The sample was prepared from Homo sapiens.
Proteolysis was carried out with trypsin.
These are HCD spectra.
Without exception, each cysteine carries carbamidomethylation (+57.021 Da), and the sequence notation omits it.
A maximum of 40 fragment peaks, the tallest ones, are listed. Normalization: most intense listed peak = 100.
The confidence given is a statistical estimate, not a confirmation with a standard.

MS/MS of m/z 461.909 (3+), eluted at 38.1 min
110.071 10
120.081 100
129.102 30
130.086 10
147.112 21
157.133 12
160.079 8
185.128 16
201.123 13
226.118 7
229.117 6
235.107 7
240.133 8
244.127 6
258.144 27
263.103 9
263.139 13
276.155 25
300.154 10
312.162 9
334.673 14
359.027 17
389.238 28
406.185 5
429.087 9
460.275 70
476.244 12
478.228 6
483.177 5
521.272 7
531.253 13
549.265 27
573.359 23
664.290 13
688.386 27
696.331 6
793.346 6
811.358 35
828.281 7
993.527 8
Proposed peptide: FDKSAFDIALEK [confident]
Molecular formula: C64H98N14O20; Theoretical neutral mass: 1382.7082 Da; Intensity explained: 81%; Backbone bonds with an ion: 10 of 11; From protein: GA-binding protein subunit beta-2 (GABPB2, Q8TAK5); Protein positions: 136-147; Order not shown by the fragments: F1-D2
Identified fragments:
ion	m/z
Imm-F	120.081
y1-18	129.102
y1-17	130.086
y1	147.112
int IA-28	157.133
int IA	185.128
int DI-28	201.123
int DI	229.117
a2	235.107
int DK	244.127
y2-18	258.144
b2	263.103
y2	276.155
int DIA	300.154
y3	389.238
b7^2+	406.185
y4	460.275
b4	478.228
a5	521.272
b5-18	531.253
b5	549.265
y5	573.359
y6	688.386
b6	696.331
b7-18	793.346
b7	811.358
y9	993.527